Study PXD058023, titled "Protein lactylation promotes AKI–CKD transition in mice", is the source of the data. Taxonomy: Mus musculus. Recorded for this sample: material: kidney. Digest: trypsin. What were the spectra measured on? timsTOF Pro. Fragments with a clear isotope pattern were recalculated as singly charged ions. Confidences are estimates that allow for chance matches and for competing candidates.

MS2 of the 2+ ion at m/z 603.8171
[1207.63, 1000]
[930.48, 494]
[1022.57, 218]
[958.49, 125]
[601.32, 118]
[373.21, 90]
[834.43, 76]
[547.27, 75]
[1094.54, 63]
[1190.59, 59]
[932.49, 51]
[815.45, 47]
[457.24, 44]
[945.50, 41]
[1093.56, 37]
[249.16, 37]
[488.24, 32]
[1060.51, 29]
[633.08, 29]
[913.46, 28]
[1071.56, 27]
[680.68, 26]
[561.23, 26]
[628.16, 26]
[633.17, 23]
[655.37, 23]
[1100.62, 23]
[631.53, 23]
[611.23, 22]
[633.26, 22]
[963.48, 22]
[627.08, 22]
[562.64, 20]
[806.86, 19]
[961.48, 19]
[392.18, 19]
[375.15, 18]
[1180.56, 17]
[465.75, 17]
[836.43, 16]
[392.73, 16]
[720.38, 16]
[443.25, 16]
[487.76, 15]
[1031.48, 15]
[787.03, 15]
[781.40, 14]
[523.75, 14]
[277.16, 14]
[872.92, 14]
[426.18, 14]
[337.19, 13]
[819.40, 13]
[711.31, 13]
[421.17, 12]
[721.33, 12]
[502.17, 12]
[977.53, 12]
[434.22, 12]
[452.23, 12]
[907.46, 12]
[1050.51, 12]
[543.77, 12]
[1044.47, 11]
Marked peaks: 249.16 -> a2, 277.16 -> b2, 373.21 -> y3, 392.18 -> b3, 443.25 -> int(DK[+86.0368]I), 457.24 -> b7-H2O^2, 465.75 -> y7^2, 488.24 -> y4, 547.27 -> y8^2, 601.32 -> y5, 815.45 -> y6, 834.43 -> b6, 913.46 -> b7-H2O, 930.48 -> y7, 1060.51 -> b8, 1093.56 -> y8
Best candidate: LYDK[+86.0368]IDPEK [0.90]
Modifications: hydroxyisobutyrylation on K4 | Chemical formula: C55H87N11O19 | Mass error: +1.4 ppm | Backbone bonds with an ion: 7 of 8 | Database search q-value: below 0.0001 | Source protein: Acyl carrier protein, mitochondrial (Ndufab1, Q9CR21) | Location: 89-97 | Organism: Mus musculus | Precursor neutral mass: 1205.620 Da | Order taken from the database: P7-E8